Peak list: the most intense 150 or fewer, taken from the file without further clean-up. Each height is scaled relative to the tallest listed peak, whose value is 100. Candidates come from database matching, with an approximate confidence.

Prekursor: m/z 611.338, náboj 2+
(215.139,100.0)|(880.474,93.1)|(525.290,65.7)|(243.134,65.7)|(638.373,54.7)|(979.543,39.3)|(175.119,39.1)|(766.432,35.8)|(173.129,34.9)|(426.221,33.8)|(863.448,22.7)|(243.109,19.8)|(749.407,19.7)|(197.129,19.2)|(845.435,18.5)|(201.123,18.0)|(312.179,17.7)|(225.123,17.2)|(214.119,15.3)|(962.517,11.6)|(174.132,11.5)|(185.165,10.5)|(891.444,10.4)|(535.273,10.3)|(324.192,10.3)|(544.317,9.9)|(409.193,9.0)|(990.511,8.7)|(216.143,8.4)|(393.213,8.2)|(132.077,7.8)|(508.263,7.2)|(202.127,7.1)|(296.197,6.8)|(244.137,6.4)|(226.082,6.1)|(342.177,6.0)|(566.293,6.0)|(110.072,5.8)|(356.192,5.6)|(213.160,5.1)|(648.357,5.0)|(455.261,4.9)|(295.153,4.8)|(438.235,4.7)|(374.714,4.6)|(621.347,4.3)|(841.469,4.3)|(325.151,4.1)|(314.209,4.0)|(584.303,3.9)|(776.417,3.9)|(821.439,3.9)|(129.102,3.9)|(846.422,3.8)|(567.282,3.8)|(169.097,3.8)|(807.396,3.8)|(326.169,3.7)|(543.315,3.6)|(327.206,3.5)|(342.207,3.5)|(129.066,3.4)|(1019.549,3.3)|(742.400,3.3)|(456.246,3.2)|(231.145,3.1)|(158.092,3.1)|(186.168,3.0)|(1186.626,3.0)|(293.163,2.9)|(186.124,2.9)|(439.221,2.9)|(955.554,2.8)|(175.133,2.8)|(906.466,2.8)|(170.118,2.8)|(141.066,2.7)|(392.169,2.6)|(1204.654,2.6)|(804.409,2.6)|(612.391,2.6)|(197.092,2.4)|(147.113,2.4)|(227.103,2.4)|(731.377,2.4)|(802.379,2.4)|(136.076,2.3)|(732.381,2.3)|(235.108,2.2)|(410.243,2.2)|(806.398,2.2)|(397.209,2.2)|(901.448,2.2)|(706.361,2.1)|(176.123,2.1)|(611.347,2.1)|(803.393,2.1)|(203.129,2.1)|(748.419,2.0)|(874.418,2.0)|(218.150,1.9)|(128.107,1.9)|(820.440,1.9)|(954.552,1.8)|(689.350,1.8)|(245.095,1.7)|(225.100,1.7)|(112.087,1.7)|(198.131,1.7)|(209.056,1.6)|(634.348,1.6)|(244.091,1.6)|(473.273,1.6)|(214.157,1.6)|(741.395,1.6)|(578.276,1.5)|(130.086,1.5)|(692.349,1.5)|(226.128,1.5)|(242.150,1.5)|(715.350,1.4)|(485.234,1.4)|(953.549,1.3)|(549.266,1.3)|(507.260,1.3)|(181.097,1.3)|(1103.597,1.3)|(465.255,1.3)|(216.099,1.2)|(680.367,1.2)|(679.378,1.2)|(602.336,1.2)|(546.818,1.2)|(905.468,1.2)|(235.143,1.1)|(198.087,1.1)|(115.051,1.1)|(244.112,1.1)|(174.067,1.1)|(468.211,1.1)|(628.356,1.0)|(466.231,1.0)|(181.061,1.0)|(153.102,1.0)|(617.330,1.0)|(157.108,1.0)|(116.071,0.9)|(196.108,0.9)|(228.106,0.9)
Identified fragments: 175.119 y1, 312.179 y2, 426.221 y3, 525.290 y4, 638.373 y5, 766.432 y6, 880.474 y7, 979.543 y8, 546.818 y9++, 243.134 b2, 342.207 b3, 456.246 b4, 584.303 b5, 157.108 y1-H2O, 158.092 y1-NH3, 295.153 y2-NH3, 409.193 y3-NH3, 508.263 y4-NH3, 621.347 y5-NH3, 749.407 y6-NH3, 863.448 y7-NH3, 962.517 y8-NH3, 225.123 b2-H2O, 324.192 b3-H2O, 438.235 b4-H2O, 439.221 b4-NH3, 566.293 b5-H2O, 567.282 b5-NH3, 679.378 b6-H2O, 680.367 b6-NH3, 215.139 a2, 314.209 a3, 602.336 parent-H2O++, 185.165 int LV-CO, 186.124 int VN-CO, 213.160 int LV, 214.119 int VN, 214.157 int QI-CO, 242.150 int QI, 243.109 int NQ, 342.177 int VNQ, 356.192 int NQI, 455.261 int LVNQ, 110.072 H immonium, 112.087 R-NH3 immonium, 176.123 y1 13C, 186.168 int LV-CO 13C, 216.143 a2 13C, 226.128 b2-H2O 13C, 244.112 int NQ 13C, 244.137 b2 13C
Possible sequences: {"ELVNQIVNHR": "confident"}
Molecular formula: C52H88N18O16
Explained intensity: 68%
Order not shown by the fragments: none

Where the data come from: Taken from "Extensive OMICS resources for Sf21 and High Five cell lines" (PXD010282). The study's record names Spodoptera frugiperda and Trichoplusia ni. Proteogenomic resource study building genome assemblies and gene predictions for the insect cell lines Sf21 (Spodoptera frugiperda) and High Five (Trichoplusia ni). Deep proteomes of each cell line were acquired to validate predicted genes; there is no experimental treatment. Proteins were cut into peptides with trypsin. Multiply charged fragments may be listed at their singly charged m/z, since the data were charge-deconvoluted.